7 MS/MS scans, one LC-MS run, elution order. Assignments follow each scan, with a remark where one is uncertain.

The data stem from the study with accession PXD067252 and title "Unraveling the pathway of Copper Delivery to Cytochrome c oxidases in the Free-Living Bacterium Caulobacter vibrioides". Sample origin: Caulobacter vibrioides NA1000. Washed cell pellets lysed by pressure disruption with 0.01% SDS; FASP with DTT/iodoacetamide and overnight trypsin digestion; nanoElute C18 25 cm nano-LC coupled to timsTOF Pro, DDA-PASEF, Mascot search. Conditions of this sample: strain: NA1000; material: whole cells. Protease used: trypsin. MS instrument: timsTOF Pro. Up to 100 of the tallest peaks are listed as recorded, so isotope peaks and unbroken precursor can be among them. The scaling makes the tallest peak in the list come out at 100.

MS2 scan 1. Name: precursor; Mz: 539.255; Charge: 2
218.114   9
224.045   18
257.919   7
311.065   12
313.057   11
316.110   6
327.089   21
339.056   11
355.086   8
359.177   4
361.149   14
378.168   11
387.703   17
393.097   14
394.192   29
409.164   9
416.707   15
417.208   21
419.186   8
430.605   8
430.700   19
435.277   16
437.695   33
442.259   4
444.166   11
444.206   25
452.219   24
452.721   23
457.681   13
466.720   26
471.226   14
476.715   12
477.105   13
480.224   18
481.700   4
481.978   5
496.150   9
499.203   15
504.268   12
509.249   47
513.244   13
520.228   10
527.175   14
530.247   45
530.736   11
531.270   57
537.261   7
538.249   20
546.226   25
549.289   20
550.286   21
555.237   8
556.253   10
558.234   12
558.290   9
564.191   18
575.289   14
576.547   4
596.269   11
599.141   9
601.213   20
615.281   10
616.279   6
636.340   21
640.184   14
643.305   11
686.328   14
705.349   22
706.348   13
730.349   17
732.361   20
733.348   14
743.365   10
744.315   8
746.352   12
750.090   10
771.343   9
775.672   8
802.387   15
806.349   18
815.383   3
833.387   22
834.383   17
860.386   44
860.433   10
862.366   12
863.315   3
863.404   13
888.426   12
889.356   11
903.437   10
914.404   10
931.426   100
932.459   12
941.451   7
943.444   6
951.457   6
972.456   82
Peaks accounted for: none made
Best match: unidentified
Observed mass: 1076.495 Da

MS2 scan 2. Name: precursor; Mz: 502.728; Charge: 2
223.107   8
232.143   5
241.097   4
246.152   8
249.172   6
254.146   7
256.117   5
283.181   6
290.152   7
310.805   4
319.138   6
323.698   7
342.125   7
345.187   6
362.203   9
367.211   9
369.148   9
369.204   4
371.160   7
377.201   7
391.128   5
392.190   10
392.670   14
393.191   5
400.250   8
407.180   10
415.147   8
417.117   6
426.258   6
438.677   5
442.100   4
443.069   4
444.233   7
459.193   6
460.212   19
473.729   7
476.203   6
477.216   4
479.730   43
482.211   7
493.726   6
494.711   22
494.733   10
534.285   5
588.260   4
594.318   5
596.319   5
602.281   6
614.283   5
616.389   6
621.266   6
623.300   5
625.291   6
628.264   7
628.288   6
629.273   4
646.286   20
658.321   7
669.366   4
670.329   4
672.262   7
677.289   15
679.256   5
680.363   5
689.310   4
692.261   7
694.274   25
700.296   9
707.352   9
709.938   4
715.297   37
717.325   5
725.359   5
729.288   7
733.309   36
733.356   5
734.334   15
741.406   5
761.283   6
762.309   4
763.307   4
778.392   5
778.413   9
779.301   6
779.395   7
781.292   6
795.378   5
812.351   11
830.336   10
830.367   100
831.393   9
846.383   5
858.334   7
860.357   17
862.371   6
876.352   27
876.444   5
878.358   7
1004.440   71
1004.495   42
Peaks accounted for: none made
Best match: unknown
Observed mass: 1003.441 Da

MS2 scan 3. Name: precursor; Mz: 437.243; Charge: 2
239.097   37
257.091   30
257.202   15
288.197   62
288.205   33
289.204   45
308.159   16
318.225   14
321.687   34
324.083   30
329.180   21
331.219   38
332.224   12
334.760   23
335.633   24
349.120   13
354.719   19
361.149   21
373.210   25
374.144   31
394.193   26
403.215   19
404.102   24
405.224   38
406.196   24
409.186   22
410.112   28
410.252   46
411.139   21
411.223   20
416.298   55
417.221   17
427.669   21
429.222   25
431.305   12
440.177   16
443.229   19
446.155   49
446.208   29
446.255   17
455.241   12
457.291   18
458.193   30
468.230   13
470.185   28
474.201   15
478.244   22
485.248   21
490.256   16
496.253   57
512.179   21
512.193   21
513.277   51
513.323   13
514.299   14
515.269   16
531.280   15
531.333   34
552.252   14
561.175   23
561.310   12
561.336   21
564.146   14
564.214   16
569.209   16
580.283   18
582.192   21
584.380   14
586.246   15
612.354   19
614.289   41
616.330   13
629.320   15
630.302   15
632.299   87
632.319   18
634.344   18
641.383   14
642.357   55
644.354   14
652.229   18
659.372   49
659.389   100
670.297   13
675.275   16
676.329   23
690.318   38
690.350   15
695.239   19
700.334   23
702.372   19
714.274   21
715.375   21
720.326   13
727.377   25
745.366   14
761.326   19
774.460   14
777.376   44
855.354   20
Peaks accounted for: 416.298 (y3 +LRK), 531.333 (y4 +D), 659.389 (y5 +Q), 458.193 (b4), 727.377 (b6 +LR), 513.323 (y4-H2O), 514.299 (y4-NH3), 641.383 (y5-H2O), 642.357 (y5-NH3), 321.687 (y5-NH3^2), 440.177 (b4-H2O)
Best match: DVQDLRK, probability 0.50
Observed mass: 872.471 Da

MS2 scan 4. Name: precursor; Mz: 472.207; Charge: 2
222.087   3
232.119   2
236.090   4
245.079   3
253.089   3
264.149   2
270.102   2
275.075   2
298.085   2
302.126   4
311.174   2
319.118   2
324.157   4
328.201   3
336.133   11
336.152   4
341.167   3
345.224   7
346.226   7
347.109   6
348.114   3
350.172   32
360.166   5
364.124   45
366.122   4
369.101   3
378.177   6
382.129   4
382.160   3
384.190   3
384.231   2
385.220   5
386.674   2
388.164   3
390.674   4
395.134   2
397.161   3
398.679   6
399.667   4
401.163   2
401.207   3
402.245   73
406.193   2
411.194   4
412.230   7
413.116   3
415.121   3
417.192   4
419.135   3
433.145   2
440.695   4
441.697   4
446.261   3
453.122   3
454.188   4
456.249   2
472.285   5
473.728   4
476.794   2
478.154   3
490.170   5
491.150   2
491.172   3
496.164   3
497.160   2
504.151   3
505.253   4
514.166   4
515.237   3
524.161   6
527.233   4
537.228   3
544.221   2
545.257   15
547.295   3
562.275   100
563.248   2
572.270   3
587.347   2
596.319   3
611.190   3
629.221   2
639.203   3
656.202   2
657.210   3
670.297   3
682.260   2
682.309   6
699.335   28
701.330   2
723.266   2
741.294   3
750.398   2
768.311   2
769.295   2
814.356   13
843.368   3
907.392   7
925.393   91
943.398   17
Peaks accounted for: none made
Best match: unidentified
Observed mass: 942.399 Da

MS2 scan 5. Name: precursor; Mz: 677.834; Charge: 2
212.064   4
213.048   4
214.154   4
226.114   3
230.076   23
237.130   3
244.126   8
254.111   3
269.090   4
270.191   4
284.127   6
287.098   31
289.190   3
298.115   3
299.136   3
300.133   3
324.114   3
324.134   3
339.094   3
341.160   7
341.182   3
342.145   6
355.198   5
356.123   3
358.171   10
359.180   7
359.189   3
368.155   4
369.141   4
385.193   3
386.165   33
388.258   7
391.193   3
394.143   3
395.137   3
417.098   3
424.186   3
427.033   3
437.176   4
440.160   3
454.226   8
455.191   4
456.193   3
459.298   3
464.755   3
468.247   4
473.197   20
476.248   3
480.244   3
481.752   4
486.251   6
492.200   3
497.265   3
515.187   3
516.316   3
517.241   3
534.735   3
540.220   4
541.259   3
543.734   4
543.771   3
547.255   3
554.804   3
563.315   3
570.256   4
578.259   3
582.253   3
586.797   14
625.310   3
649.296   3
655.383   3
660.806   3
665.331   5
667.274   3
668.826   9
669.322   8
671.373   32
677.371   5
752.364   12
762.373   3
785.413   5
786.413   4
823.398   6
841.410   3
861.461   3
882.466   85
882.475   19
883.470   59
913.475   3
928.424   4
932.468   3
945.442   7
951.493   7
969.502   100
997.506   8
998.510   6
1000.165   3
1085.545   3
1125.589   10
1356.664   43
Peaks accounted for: none made
Best match: unassigned
Observed mass: 1353.653 Da

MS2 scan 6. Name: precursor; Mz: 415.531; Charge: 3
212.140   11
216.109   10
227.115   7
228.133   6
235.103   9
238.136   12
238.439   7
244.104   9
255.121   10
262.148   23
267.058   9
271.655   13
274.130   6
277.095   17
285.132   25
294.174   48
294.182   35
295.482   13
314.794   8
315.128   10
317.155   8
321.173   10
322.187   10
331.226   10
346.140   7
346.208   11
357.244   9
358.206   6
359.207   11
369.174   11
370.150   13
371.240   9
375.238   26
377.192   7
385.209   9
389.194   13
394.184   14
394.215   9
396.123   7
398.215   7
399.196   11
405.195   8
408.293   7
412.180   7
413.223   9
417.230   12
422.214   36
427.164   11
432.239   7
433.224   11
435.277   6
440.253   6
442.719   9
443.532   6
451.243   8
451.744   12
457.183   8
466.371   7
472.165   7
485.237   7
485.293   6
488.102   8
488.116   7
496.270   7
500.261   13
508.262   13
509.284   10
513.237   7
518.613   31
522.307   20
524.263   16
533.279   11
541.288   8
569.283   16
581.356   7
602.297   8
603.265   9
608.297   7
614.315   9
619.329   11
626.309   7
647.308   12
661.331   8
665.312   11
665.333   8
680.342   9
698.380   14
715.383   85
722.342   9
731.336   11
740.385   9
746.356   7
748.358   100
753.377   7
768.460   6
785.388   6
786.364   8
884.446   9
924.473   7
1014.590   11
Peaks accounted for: none made
Best match: not identified
Observed mass: 1243.571 Da

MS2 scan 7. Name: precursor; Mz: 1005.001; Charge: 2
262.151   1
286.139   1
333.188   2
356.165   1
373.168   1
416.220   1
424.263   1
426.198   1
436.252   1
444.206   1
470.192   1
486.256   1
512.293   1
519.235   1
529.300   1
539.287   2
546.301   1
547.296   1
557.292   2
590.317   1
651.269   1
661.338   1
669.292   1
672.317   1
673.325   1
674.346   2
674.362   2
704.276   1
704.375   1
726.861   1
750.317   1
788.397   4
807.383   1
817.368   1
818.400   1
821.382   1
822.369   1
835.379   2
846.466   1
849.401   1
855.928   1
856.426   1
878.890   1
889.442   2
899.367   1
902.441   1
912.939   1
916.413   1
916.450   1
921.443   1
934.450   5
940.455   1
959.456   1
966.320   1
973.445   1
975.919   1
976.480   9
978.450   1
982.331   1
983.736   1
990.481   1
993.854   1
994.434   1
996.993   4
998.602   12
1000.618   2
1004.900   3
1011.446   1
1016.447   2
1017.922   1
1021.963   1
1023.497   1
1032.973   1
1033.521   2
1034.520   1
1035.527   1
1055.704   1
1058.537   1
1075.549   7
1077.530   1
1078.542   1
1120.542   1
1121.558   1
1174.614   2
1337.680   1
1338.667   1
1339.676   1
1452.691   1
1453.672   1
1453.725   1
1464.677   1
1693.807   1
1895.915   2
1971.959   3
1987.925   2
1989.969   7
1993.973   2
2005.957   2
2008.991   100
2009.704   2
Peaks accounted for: none made
Best match: no reliable match
Observed mass: 2007.987 Da
A peptide near this m/z would explain some peaks: LANGSIDYVVSTNQNVASR [z=2] - 262.151 (y2), 333.188 (y3), 546.301 (y5), 674.362 (y6), 788.397 (y7), 976.480 (y9), 1075.549 (y10), 1174.614 (y11), 1337.680 (y12)